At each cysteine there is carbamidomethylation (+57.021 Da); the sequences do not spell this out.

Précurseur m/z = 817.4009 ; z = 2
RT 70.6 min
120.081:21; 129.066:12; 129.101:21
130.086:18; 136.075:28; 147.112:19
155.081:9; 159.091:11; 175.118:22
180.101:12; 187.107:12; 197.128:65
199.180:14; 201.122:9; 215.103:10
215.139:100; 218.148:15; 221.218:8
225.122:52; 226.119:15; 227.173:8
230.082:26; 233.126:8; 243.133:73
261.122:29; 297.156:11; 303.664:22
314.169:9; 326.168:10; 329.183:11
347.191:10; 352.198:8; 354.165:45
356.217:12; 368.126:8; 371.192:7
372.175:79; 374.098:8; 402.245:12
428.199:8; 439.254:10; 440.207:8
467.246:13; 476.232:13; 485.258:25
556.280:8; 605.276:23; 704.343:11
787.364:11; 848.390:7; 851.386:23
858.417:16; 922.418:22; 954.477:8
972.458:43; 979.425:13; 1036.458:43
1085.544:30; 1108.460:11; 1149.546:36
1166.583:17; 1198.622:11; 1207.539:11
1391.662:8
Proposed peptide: EIEIINAM(ox)VEEEAK, confident, 99%
Modifications: oxidation on M8; Elemental formula: C69H116N16O27S; Intensity explained: 62%; Bonds covered: 12 of 13; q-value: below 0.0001; Source protein: TBC1 domain family member 31 (TBC1D31, Q96DN5); Measured neutral mass: 1632.787 Da
Annotation: y1-H2O = 129.101 | y1-NH3 = 130.086 | y1 = 147.112 | int. II-CO = 199.180 | y2-NH3 = 201.122 | a2 = 215.139 | y2 = 218.148 | b2-H2O = 225.122 | int. II = 227.173 | b2 = 243.133 | y3-H2O = 329.183 | y3 = 347.191 | b3-H2O = 354.165 | int. IEI = 356.217 | b3 = 372.175 | b4-H2O = 467.246 | y4 = 476.232 | b4 = 485.258 | y5 = 605.276 | y6 = 704.343 | y7 = 851.386 | y8-CH4SO = 858.417 | y8 = 922.418 | y9-CH4SO = 972.458 | y9 = 1036.458 | y10-CH4SO = 1085.544 | y10 = 1149.546 | y11-CH4SO = 1198.622 | y12 = 1391.662

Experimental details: Organisms in this study: Caenorhabditis elegans and Homo sapiens. Peptides were produced with trypsin as the protease. For these measurements the instrument was Q Exactive HF and fragmentation was done by HCD.